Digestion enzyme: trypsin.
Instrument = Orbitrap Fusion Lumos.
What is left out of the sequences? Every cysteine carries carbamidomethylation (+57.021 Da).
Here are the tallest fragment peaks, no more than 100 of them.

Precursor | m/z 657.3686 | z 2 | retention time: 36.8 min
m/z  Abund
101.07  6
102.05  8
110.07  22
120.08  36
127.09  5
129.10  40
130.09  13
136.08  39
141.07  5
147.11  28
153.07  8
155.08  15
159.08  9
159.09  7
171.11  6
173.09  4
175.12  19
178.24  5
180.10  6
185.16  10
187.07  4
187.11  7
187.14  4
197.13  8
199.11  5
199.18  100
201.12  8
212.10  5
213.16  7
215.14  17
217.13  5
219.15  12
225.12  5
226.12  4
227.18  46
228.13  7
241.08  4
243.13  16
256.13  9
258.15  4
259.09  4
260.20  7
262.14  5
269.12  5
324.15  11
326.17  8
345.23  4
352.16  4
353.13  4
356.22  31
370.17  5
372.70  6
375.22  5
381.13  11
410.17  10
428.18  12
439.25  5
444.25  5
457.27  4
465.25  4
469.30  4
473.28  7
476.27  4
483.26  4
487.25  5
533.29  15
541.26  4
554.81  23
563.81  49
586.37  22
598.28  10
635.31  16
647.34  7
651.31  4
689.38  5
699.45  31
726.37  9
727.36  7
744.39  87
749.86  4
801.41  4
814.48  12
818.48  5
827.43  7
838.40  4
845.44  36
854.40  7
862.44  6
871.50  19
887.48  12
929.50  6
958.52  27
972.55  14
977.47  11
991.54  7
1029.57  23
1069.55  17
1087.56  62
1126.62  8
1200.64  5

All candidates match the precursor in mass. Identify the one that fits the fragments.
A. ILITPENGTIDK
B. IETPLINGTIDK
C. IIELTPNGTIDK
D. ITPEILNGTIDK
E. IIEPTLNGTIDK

C, peptide IIELTPNGTIDK. Matches (b and y ions) = 9 for A, 8 for B, 15 for C, 8 for D and 11 for E.

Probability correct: 0.99
Labelled peaks:
147.11,y1
262.14,y2
375.22,y3
476.27,y4
533.29,y5
647.34,y6
744.39,y7
372.70,y7^2
845.44,y8
958.52,y9
1087.56,y10
1200.64,y11
227.18,b2
356.22,b3
469.30,b4
129.10,y1-H2O
130.09,y1-NH3
726.37,y7-H2O
727.36,y7-NH3
827.43,y8-H2O
1069.55,y10-H2O
199.18,a2
269.12,int. PNG
370.17,int. TPNG
457.27,int. IELT
483.26,int. PNGTI
598.28,int. PNGTID
102.05,Imm-E
Another precursor seems to contribute: GEPGTGDIIQAVR/2 at m/z 656.84, with y1 175.12, b2 187.07, y3 345.23, y4 473.28, y5 586.37, y6 699.45, y7 814.48, y8 871.50, y9 972.55, y10 1029.57, y11 1126.62